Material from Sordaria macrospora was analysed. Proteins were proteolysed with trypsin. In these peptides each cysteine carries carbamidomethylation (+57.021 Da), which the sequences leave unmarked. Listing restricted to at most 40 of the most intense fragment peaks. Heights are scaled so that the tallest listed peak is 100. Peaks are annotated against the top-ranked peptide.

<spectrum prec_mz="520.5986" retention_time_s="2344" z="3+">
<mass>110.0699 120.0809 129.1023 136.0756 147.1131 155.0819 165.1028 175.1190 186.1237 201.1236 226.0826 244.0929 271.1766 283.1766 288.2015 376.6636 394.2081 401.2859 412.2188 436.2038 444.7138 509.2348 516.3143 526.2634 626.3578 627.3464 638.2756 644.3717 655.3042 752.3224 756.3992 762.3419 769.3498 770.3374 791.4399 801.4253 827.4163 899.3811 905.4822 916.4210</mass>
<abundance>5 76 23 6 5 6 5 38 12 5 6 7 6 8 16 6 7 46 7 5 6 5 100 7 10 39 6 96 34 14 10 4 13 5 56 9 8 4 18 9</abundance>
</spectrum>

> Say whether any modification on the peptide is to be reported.
No.

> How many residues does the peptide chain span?
13 residues.

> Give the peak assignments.
175.12 = y1 +R, 288.20 = y2 +L, 401.29 = y3 +L, 516.31 = y4 +D, 644.37 = y5 +Q, 791.44 = y6 +F, 905.48 = y7 +N, 155.08 = b2 +PG, 283.18 = b3 +K, 412.22 = b4 +E, 526.26 = b5 +N, 655.30 = b6 +E, 769.35 = b7 +N, 916.42 = b8 +F, 271.18 = y2-NH3, 626.36 = y5-H2O, 627.35 = y5-NH3, 394.21 = b4-H2O, 509.23 = b5-NH3, 638.28 = b6-NH3, 752.32 = b7-NH3, 376.66 = b7-NH3++, 899.38 = b8-NH3, 186.12 = internal GK, 226.08 = internal EN-H2O, 244.09 = internal EN, 120.08 = imm. F

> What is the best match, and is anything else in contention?
PGKENENFQDLLR - confident, 99%

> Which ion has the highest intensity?
The ion y4 accounts for m/z 516.3143: the last 4 residues (DLLR), charge 1+.